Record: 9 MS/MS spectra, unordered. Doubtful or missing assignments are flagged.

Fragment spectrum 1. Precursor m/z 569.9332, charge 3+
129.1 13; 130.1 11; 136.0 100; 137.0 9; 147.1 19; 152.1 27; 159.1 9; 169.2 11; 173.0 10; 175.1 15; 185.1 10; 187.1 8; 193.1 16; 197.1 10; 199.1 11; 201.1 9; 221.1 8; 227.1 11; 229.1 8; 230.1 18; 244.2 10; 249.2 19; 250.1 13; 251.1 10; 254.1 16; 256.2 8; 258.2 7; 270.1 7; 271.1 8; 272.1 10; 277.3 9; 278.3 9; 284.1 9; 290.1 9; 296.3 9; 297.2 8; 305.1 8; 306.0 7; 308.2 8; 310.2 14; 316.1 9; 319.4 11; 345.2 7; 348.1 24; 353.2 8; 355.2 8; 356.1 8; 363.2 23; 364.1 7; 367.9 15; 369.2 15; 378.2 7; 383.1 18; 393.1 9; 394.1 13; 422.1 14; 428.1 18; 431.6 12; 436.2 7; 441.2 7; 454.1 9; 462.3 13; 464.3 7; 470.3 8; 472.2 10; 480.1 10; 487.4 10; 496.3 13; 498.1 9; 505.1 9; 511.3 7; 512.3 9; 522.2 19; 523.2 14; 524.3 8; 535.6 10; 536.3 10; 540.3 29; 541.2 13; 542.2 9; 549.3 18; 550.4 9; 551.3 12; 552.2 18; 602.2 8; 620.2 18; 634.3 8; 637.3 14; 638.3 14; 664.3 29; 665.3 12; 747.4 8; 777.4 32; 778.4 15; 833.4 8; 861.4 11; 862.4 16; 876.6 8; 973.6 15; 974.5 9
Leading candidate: SPTGNT[+79.9663]PPVIDSVSEK
Confidence in the match: 0.55
Alternatives: S[+79.9663]PTGNTPPVIDSVSEK, 0.20; SPT[+79.9663]GNTPPVIDSVSEK, 0.20
Precursor neutral mass: 1706.778 Da
Fragment annotation for the leading candidate:
777.4	y7
664.3	y6
540.3	b6-H3PO4
363.2	y3
147.1	y1
549.3	y5
620.2	b6-H2O
973.6	y9
778.4	y7+i
637.3	b7-H3PO4
541.2	b6-H3PO4+i
129.1	y1-H2O
462.3	y4
665.3	y6+i
185.1	b2
487.4	y9^2
974.5	y9+i
550.4	y5+i
833.4	b9-H3PO4
876.6	y8
634.3	y12-H3PO4^2
345.2	y3-H2O
364.1	y3+i

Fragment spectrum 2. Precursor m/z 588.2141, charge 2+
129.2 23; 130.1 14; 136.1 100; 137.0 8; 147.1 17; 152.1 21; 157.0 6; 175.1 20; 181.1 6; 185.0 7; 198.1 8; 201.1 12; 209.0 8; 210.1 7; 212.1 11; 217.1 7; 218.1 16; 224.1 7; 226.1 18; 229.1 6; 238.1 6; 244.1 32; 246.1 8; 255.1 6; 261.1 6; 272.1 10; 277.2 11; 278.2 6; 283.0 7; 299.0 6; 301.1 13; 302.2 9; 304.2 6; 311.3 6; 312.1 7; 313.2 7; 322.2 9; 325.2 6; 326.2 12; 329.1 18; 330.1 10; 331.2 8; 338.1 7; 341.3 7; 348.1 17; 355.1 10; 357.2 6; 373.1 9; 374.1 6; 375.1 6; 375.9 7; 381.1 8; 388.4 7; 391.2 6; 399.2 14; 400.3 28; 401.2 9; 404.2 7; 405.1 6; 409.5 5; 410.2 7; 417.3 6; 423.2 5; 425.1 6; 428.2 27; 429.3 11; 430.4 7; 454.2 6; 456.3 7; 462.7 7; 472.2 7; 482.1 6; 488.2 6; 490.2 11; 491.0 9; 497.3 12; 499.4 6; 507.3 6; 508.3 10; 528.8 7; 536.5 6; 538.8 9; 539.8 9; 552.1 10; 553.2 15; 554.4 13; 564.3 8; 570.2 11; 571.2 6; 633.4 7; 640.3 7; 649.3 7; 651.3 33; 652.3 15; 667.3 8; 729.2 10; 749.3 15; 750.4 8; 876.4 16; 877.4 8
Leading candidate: MS[+79.9663]QPGSPS[+79.9663]PK
Confidence in the match: 0.75
Alternatives: MS[+79.9663]QPGS[+79.9663]PSPK, 0.25
Precursor neutral mass: 1174.414 Da
Fragment annotation for the leading candidate:
651.3	y7-H3PO4
244.1	y2
129.2	y1-H2O
226.1	y2-H2O
329.1	b3-H3PO4
147.1	y1
749.3	y7
399.2	a3
497.3	y5-H3PO4
201.1	b2-H3PO4
490.2	y4-H2O
570.2	b6-H3PO4
508.3	y4
667.3	b7-H3PO4
750.4	y7+i
410.2	y4-H3PO4
299.0	b2

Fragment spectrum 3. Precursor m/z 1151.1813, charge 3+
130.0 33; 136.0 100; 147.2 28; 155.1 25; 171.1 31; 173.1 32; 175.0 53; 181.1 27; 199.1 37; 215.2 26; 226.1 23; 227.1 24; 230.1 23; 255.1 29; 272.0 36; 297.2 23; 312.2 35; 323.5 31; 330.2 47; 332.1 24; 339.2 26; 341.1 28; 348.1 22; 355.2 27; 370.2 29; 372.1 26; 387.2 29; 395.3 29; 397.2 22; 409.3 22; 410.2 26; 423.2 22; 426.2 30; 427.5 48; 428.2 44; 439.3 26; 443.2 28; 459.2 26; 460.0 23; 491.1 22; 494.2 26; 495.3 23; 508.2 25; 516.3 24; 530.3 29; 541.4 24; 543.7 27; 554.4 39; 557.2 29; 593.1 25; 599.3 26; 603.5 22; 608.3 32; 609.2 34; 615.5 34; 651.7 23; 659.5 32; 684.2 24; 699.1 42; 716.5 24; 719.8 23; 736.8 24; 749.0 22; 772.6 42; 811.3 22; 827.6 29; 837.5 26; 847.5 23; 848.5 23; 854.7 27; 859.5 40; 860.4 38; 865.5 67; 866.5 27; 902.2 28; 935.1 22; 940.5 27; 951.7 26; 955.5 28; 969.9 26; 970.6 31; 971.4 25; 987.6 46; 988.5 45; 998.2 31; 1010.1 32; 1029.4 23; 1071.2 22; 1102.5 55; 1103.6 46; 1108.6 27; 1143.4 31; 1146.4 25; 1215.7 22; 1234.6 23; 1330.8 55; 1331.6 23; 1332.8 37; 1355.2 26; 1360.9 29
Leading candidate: unidentified
Precursor neutral mass: 3450.522 Da

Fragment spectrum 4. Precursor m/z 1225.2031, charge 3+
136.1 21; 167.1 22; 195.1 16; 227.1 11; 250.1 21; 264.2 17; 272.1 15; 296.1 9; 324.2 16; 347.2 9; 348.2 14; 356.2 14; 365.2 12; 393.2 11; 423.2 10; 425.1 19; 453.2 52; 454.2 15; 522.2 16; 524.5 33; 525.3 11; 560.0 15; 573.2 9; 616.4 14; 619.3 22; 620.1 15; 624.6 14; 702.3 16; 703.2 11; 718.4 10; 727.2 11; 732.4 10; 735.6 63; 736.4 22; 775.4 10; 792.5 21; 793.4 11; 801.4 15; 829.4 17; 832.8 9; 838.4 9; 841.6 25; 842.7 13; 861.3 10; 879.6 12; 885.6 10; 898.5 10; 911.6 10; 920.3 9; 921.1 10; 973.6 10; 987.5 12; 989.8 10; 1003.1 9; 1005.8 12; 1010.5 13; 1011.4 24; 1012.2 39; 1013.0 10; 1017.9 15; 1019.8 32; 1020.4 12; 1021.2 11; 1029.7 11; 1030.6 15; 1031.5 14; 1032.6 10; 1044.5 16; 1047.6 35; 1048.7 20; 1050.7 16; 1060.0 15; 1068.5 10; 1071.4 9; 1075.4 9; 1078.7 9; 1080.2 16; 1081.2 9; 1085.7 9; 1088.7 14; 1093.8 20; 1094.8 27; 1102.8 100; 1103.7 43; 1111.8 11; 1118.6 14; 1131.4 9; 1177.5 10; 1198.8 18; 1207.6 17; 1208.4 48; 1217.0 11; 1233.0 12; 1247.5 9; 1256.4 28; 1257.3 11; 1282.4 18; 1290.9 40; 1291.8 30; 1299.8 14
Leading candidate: no peptide assigned
Precursor neutral mass: 3672.587 Da

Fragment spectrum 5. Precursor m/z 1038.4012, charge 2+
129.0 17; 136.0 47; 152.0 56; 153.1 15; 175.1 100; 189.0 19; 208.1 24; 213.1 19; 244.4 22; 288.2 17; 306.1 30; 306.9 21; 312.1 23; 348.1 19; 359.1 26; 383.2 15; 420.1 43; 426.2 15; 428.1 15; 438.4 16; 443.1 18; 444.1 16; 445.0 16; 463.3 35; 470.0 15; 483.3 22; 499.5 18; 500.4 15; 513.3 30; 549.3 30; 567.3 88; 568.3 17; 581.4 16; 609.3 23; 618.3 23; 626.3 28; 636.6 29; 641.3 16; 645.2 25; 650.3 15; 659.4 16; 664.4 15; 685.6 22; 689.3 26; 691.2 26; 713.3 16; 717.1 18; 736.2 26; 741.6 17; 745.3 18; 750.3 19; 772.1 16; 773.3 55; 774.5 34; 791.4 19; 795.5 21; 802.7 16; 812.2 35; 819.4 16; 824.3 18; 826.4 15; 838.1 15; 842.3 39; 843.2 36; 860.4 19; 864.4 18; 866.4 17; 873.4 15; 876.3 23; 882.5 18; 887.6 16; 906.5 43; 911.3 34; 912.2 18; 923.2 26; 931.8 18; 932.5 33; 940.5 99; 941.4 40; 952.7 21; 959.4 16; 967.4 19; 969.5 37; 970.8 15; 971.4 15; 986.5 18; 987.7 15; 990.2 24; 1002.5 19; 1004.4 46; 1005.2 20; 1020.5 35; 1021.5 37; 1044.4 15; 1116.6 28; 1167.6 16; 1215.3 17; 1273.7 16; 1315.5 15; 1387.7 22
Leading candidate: STANHDSES[+79.9663]PVHS[+79.9663]PSAHR
Confidence in the match: 0.95
Theoretical neutral mass: 2074.7895 Da
Bond coverage: 8 of 17
Precursor neutral mass: 2074.788 Da
Residues whose order the peaks leave open: S1-T2, A3-D6, S9-S13, P14-S15
Fragment annotation:
175.1	y1
567.3	y5
773.3	y7-H3PO4
842.3	b8
969.5	y9-H3PO4
911.3	b9-H3PO4
774.5	y7-H3PO4+i
626.3	b6
312.1	y2
609.3	b6-NH3
483.3	a5
189.0	b2
912.2	b9-H3PO4+i
824.3	b8-H2O
568.3	y5+i
713.3	b7
383.2	y3

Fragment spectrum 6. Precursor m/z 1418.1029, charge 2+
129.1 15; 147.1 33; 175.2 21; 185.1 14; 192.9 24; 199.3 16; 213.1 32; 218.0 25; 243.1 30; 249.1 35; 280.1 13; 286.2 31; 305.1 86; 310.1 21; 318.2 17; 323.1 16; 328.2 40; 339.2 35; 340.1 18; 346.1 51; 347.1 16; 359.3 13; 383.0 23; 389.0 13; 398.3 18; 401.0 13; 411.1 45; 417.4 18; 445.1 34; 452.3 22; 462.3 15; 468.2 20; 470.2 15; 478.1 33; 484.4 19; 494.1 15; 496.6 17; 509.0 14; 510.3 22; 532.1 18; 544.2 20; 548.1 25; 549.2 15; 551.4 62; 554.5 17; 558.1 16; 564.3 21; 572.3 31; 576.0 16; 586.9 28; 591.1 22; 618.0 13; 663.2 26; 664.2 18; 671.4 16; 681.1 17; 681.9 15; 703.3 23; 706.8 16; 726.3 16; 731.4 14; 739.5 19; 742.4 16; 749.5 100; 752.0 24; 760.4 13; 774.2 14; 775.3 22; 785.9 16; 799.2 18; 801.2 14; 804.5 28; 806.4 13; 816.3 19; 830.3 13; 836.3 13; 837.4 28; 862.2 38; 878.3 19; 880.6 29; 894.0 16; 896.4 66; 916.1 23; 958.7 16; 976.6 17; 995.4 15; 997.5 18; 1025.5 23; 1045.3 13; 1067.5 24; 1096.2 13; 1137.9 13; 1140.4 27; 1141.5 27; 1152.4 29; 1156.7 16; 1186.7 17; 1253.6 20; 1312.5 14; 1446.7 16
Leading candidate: ESETFSDS[+79.9663]S[+79.9663]PIEIIDEFPTFVSAK
Confidence in the match: 0.35
Alternatives: ESET[+79.9663]FSDSS[+79.9663]PIEIIDEFPTFVSAK, 0.30; ES[+79.9663]ETFSDSS[+79.9663]PIEIIDEFPTFVSAK, 0.10; ESETFS[+79.9663]DSS[+79.9663]PIEIIDEFPTFVSAK, 0.10
Precursor neutral mass: 2834.191 Da
Fragment annotation for the leading candidate:
749.5	y7
305.1	y3
896.4	y8
551.4	y5
346.1	b3
147.1	y1
1140.4	y10
663.2	b6-H2O
218.0	y2
1025.5	y9
1253.6	y11
318.2	a3
681.1	b6
1312.5	a11
731.4	y7-H2O

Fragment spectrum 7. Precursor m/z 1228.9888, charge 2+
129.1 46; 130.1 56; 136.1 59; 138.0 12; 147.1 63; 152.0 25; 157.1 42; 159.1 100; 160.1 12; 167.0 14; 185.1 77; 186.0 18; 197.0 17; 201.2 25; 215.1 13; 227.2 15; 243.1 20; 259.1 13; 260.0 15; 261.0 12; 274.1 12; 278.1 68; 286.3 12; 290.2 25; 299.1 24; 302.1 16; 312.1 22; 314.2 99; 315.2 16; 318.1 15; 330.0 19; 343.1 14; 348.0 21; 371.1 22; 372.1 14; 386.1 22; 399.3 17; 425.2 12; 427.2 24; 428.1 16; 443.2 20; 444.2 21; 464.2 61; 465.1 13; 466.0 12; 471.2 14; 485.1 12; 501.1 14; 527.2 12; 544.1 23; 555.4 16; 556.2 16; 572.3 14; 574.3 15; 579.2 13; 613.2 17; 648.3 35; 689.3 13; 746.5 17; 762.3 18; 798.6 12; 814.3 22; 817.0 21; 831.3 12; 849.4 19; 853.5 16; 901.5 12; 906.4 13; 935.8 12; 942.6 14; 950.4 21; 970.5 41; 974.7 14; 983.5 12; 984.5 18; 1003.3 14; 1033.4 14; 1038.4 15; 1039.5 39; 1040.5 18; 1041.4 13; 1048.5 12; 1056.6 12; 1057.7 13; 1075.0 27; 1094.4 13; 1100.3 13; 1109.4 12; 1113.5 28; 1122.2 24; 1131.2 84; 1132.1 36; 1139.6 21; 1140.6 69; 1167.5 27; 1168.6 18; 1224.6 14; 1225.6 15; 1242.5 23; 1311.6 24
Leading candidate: IAELEEERS[+79.9663]QGSTSNS[+79.9663]DWMK
Confidence in the match: 0.45
Alternatives: IAELEEERSQGS[+79.9663]TSNS[+79.9663]DWMK, 0.25; IAELEEERS[+79.9663]QGSTS[+79.9663]NSDWMK, 0.05; IAELEEERSQGS[+79.9663]TS[+79.9663]NSDWMK, 0.05
Precursor neutral mass: 2455.963 Da
Fragment annotation for the leading candidate:
159.1	imm. W
314.2	b3
185.1	b2
278.1	y2
147.1	y1
464.2	y3
129.1	y1-H2O
157.1	a2
970.5	b8
1039.5	b9-H3PO4
648.3	y5-H3PO4
1167.5	b10-H3PO4
1311.6	b12-H3PO4
427.2	b4
814.3	b7
950.4	y8-H3PO4
849.4	y7-H3PO4
762.3	y6-H3PO4
1040.5	b9-H3PO4+i
1168.6	b10-H3PO4+i
556.2	b5
167.0	b2-H2O
942.6	a8 or y15-H2O^2
1224.6	b11-H3PO4
579.2	y4
1094.4	y10-H3PO4
465.1	y3+i
1048.5	y8
286.3	a3

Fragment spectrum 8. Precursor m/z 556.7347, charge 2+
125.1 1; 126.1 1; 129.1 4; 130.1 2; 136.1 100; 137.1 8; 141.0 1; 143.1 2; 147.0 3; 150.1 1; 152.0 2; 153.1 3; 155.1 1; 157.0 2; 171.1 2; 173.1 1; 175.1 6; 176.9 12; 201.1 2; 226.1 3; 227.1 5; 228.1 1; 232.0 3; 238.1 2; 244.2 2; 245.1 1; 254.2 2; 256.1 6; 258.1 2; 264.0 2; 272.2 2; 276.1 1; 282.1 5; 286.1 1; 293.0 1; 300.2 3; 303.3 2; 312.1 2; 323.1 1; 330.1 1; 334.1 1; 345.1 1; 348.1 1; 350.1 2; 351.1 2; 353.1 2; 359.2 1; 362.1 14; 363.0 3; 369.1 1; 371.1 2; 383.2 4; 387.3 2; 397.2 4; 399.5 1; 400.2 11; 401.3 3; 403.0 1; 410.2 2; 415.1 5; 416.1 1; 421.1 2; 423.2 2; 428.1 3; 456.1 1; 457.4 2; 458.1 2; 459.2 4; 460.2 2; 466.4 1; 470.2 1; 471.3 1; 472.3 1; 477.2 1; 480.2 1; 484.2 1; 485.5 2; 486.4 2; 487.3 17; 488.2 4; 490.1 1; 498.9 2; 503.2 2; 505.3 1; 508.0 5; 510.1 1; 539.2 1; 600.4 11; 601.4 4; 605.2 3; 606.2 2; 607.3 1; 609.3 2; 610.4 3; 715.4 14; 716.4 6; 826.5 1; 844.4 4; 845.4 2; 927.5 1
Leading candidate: S[+79.9663]TEDLSPQR
Confidence in the match: 0.60
Alternatives: ST[+79.9663]EDLSPQR, 0.35
Precursor neutral mass: 1111.455 Da
Fragment annotation for the leading candidate:
487.3	y4
715.4	y6
400.2	y3
600.4	y5
175.1	y1
716.4	y6+i
415.1	b4-H3PO4
383.2	y3-NH3
844.4	y7
488.2	y4+i
601.4	y5+i
300.2	b3-H3PO4
401.3	y3+i
171.1	b2-H3PO4
845.4	y7+i
416.1	b4-H3PO4+i

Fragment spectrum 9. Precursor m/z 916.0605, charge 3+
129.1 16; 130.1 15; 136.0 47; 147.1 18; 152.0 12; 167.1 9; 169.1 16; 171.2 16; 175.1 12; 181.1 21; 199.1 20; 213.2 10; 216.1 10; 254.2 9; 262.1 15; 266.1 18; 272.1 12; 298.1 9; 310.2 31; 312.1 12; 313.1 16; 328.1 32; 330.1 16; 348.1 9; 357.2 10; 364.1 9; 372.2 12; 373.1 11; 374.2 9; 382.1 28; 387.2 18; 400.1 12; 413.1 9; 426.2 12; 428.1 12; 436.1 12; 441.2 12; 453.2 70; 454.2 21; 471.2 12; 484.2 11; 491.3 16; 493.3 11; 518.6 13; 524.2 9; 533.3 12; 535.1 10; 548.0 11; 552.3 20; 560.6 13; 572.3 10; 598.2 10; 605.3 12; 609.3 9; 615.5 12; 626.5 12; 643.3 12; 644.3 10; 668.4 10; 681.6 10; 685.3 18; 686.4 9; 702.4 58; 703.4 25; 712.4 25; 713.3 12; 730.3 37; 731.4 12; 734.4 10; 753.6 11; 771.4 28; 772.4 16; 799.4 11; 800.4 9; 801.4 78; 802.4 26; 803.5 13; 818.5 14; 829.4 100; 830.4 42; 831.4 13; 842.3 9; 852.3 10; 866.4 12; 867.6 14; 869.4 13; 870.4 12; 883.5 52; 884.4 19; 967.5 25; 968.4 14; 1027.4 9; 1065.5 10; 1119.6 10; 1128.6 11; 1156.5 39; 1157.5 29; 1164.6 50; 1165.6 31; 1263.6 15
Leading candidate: RDDGQASVPTEISGTS[+79.9663]PVS[+79.9663]PNTQDK
Confidence in the match: 0.60
Alternatives: RDDGQASVPTEIS[+79.9663]GTSPVS[+79.9663]PNTQDK, 0.30; RDDGQASVPTEISGT[+79.9663]SPVS[+79.9663]PNTQDK, 0.10
Precursor neutral mass: 2745.160 Da
Fragment annotation for the leading candidate:
829.4	b8
801.4	a8
702.4	y6
883.5	prec-H3PO4^3
830.4	b8+i
1156.5	b11
730.3	b7
1157.5	b11+i
771.4	y7-H3PO4
703.4	y6+i
967.5	y9-H3PO4
712.4	b7-H2O
147.1	y1
387.2	b3
772.4	y7-H3PO4+i
129.1	a1 or y1-H2O
491.3	y4
262.1	y2
869.4	y7
272.1	b2
643.3	b6
372.2	y3-H2O
731.4	b7+i
713.3	b7-H2O+i
605.3	y5
1128.6	b21^2 or a11
572.3	b5
1065.5	y9
254.2	b2-H2O
1027.4	b10

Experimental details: Biological source: Mus musculus. The data come from Orbitrap Fusion Lumos. Fragment tolerance: 0.5 m/z.